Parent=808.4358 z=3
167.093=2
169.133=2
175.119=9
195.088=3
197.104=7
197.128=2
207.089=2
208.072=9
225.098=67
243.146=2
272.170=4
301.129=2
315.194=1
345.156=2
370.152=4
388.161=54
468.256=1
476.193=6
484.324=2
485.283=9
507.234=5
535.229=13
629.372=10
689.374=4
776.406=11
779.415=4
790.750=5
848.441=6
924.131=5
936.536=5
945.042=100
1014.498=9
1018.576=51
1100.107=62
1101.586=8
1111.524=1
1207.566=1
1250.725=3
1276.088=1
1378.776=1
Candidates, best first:
- SHYFPGSLRQPVQGSAQVVIPR [strong, 90%]
Modified residues: none | Formula: C109H171N33O30 | Monoisotopic mass: 2422.2870 Da | Bonds covered: 9 of 21 | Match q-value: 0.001 | Protein match: Protein Shroom2 (Shroom2, A2ALU4) | Position in protein: 493-514 | Species: Mus musculus | Observed mass: 2422.286 Da | Order not shown by the fragments: S1-H2, P5-G6, S7-R9, P11-V18, V19-I20
Explained peaks: 169.133 int(PV-CO) | 175.119 y1 | 197.104 a2 | 197.128 int(PV) | 207.089 b2-H2O | 225.098 b2 | 272.170 y2 | 301.129 int(HY) | 345.156 b6²⁺ | 370.152 b3-H2O | 388.161 b3 | 484.324 y4 | 485.283 int(SLRQ) | 507.234 a4 | 535.229 b4 | 936.536 y18-NH3²⁺ | 945.042 y18²⁺ | 1018.576 y19²⁺ | 1100.107 y20²⁺ | 1250.725 y12 | 1378.776 y13

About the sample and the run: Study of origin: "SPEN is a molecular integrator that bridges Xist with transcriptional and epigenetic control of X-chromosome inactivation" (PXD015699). The sample is from Mus musculus. The sample: material: nuclear extract; extract: GFP-trap immunoprecipitate. The proteins had been digested by trypsin. The instrument in this experiment was Q Exactive HF-X; ions were fragmented by HCD.